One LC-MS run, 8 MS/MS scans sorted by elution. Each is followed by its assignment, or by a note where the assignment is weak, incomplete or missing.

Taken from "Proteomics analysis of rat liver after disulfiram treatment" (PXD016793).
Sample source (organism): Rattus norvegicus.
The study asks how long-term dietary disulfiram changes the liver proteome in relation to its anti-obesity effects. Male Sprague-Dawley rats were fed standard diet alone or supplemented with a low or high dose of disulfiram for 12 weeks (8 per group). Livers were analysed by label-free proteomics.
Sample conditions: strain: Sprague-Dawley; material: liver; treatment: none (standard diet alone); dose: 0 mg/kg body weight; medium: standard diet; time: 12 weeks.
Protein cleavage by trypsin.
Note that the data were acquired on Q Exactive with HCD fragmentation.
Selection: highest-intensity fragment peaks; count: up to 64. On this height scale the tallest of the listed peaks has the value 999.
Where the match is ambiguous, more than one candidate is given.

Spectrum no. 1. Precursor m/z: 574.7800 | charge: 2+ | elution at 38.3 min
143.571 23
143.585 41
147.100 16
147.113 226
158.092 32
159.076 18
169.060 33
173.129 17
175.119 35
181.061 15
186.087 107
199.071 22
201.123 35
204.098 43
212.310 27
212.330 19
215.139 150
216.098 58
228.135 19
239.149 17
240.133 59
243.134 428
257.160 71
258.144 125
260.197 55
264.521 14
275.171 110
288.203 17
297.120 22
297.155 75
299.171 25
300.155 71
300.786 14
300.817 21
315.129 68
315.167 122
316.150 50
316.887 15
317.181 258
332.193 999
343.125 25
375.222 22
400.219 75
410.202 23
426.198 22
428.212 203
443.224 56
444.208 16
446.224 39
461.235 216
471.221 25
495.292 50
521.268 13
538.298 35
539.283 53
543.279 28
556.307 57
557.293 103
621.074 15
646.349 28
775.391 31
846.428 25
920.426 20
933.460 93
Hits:
1) SQSAEAASELR [good]
Mass error: -1.3 ppm; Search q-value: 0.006
Peak annotations: 175.12 y_1, 288.20 y_2, 646.35 y_6, 775.39 y_7, 846.43 y_8, 933.46 y_9, 216.10 b_2, 158.09 y_1-NH3, 400.22 y_3-NH3, 315.17 y_6-NH3²⁺, 199.07 b_2-NH3

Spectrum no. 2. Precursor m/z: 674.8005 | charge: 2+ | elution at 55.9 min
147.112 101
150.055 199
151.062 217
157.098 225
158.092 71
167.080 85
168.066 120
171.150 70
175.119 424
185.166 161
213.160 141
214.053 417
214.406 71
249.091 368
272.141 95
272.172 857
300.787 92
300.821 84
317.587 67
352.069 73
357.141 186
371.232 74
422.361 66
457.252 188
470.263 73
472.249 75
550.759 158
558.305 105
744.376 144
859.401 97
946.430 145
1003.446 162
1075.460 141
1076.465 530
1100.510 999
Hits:
1) TM(+15.99)PGSDWTPNAR [firm]
Mass error: -1.0 ppm; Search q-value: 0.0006
Peak annotations: 175.12 y_1, 457.25 y_4, 558.31 y_5, 744.38 y_6, 859.40 y_7, 946.43 y_8, 1003.45 y_9, 1100.51 y_10, 550.76 y_10²⁺, 249.09 b_2, 158.09 y_1-NH3, 357.14 int PGSD

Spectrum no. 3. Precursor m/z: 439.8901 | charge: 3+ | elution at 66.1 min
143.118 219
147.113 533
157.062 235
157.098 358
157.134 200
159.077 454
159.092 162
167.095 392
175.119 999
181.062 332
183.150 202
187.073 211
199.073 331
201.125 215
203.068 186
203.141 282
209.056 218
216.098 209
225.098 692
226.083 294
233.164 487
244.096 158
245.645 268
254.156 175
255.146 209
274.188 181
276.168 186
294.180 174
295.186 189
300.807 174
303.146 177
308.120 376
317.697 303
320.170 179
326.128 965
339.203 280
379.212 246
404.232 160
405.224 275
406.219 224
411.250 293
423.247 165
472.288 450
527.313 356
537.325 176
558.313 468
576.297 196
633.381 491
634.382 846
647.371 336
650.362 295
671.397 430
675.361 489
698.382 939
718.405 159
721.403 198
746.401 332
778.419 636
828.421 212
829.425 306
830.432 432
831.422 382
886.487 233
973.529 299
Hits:
1) ASDASSQLFHVR [firm]
Mass error: +0.9 ppm; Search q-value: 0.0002
Peak annotations: 175.12 y_1, 274.19 y_2, 411.25 y_3, 558.31 y_4, 671.40 y_5, 886.49 y_7, 973.53 y_8, 159.08 b_2

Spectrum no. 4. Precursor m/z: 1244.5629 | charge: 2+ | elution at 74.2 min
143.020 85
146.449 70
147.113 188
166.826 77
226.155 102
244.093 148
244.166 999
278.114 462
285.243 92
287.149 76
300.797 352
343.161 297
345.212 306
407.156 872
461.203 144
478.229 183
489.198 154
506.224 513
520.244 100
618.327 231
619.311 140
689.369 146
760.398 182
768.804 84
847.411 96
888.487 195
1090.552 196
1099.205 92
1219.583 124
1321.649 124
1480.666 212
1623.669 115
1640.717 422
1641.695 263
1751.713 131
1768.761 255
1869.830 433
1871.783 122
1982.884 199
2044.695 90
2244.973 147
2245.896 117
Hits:
1) YNEVLTQC(+57.02)C(+57.02)TESDKAAC(+57.02)LTPK [firm]
Mass error: +1.3 ppm; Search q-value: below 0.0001
Peak annotations: 147.11 y_1, 244.17 y_2, 345.21 y_3, 618.33 y_5, 689.37 y_6, 760.40 y_7, 888.49 y_8, 1090.55 y_10, 1219.58 y_11, 1480.67 y_13, 1640.72 y_14, 1768.76 y_15, 1869.83 y_16, 1982.88 y_17, 278.11 b_2, 407.16 b_3, 506.22 b_4, 619.31 b_5, 2244.97 b_19, 226.16 y_2-H2O, 1623.67 y_14-NH3, 1751.71 y_15-NH3, 489.20 b_4-NH3, 478.23 a_4, 244.09 int NE, 343.16 int NEV

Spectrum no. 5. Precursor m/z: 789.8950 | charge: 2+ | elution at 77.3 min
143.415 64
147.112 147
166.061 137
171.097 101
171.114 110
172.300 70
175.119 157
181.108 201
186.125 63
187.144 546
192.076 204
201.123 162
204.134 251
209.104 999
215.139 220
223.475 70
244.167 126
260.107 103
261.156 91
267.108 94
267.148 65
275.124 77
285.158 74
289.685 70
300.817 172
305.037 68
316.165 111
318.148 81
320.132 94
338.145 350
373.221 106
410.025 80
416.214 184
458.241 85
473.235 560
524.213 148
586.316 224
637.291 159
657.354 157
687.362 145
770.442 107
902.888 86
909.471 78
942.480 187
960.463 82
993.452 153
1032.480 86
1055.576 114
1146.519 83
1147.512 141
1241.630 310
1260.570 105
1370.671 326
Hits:
1) AHEGEIGDLALGPDGK [firm]
Mass error: +4.4 ppm; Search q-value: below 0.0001
Peak annotations: 147.11 y_1, 204.13 y_2, 416.21 y_4, 473.24 y_5, 586.32 y_6, 657.35 y_7, 770.44 y_8, 942.48 y_10, 1055.58 y_11, 1241.63 y_13, 1370.67 y_14, 209.10 b_2, 338.15 b_3, 524.21 b_5, 637.29 b_6, 993.45 b_10, 186.13 y_2-H2O, 320.13 b_3-H2O, 181.11 a_2, 171.11 int IG, 267.11 int HE

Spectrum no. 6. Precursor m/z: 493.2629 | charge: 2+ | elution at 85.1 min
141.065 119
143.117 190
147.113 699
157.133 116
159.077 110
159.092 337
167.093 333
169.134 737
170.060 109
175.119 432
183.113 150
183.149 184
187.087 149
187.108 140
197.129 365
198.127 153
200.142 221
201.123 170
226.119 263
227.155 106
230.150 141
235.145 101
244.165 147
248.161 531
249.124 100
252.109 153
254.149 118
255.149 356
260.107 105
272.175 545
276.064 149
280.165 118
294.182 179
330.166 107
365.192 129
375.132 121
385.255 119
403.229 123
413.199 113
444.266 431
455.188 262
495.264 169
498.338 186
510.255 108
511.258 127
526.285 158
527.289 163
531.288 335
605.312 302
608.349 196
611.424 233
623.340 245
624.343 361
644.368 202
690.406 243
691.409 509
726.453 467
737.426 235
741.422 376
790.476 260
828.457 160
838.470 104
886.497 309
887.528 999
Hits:
1) (-17.03)-QVAVEELSK [tentative]
Peak annotations: 147.11 y_1, 605.31 y_5, 510.26 b_5, 183.11 a_2, 254.15 a_3

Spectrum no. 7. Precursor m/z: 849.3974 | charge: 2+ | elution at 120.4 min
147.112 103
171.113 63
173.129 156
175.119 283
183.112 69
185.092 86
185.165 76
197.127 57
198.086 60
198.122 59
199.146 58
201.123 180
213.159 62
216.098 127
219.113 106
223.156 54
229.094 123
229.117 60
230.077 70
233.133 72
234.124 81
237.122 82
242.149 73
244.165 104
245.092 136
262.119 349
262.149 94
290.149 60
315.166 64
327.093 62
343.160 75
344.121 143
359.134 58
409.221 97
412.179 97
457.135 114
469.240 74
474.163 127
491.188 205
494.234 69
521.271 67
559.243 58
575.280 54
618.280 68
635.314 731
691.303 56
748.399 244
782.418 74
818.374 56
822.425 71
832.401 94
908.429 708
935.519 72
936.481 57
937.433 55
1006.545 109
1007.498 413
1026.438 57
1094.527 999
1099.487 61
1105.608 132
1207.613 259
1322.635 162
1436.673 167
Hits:
1) FNNDLSVC(+57.02)LPEFSR [good]
Mass error: -4.5 ppm; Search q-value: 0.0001
Peak annotations: 175.12 y_1, 262.15 y_2, 409.22 y_3, 635.31 y_5, 748.40 y_6, 908.43 y_7, 1007.50 y_8, 1094.53 y_9, 1207.61 y_10, 1322.64 y_11, 262.12 b_2, 491.19 b_4, 691.30 b_6, 245.09 b_2-NH3, 359.13 b_3-NH3, 474.16 b_4-NH3, 234.12 a_2, 173.13 int LS-CO, 183.11 int LS-H2O, 201.12 int LS, 229.09 int NN, 229.12 int DL, 230.08 int ND, 343.16 int NDL, 344.12 int NND

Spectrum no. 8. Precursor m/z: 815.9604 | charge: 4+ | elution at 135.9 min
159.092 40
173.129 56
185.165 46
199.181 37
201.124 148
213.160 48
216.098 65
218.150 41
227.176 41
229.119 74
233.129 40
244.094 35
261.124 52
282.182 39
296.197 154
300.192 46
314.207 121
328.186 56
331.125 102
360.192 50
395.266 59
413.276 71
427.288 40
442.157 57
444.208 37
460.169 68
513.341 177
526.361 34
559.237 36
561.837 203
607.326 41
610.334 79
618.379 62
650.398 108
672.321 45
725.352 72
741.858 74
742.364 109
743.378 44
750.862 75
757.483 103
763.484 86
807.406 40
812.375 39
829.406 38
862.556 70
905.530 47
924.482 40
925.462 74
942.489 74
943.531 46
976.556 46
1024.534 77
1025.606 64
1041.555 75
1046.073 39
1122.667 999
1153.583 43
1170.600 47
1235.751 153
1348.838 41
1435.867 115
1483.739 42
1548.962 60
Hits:
1) QEDKLQSLVESQDLVISLLPYVLHPVVAK [firm]
Mass error: +1.8 ppm; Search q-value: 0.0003
Peak annotations: 218.15 y_2, 513.34 y_5, 650.40 y_6, 763.48 y_7, 862.56 y_8, 1025.61 y_9, 1122.67 y_10, 561.84 y_10²⁺, 1235.75 y_11, 618.38 y_11²⁺, 1348.84 y_12, 1435.87 y_13, 1548.96 y_14, 829.41 b_7, 942.49 b_8, 1041.56 b_9, 1170.60 b_10, 750.86 b_13²⁺, 807.41 b_14²⁺, 201.12 y_2-NH3, 300.19 y_3-NH3, 725.35 b_6-NH3, 812.38 b_7-NH3, 924.48 b_8-H2O, 925.46 b_8-NH3, 1024.53 b_9-NH3, 1153.58 b_10-NH3, 741.86 b_13-H2O²⁺, 185.17 int LV-CO, 199.18 int LL-CO, 213.16 int LV, 216.10 int QS, 227.18 int LL, 229.12 int VE, 233.13 int PY-CO, 244.09 int QD, 261.12 int PY, 296.20 int PVV, 314.21 int ISL, 328.19 int DLV, 331.13 int SQD, 360.19 int PYV, 413.28 int LVIS, 444.21 int VESQ, 460.17 int ESQD, 610.33 int PYVLH, 742.36 b_13-H2O²⁺+i